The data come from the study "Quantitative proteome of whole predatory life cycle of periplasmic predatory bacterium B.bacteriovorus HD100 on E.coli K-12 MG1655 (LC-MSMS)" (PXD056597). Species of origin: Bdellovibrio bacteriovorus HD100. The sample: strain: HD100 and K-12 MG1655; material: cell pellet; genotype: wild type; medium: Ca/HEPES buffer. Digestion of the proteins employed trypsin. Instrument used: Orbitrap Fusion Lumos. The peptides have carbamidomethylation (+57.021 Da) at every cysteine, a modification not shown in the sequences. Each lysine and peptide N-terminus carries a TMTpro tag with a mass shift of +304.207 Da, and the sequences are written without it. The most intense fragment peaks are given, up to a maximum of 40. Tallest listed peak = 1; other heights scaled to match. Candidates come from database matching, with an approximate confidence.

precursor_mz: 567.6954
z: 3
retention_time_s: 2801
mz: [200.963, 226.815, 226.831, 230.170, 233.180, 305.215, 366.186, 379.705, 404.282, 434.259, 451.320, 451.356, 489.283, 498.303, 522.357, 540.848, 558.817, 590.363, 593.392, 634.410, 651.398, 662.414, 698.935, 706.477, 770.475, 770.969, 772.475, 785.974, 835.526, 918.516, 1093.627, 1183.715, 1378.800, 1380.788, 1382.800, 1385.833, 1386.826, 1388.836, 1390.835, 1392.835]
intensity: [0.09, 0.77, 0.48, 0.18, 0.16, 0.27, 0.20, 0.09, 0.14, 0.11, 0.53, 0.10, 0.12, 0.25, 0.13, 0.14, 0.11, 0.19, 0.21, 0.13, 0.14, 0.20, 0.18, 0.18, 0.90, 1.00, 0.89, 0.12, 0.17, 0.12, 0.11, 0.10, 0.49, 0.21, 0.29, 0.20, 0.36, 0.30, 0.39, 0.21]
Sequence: EKELAAK
Conf.: very likely
Formula: C58[13C]21H136N12[15N]6O21
Theoretical neutral mass: 1700.0654 Da
Order taken from the database: none
Marked peaks: 305.215 = cleaved tag; 434.259 = b(1); 451.320 = y(1); 498.303 = b(3)(2+); 522.357 = y(2); 590.363 = b(5)(2+); 593.392 = y(3); 634.410 = y(6)(2+); 706.477 = y(4); 835.526 = y(5)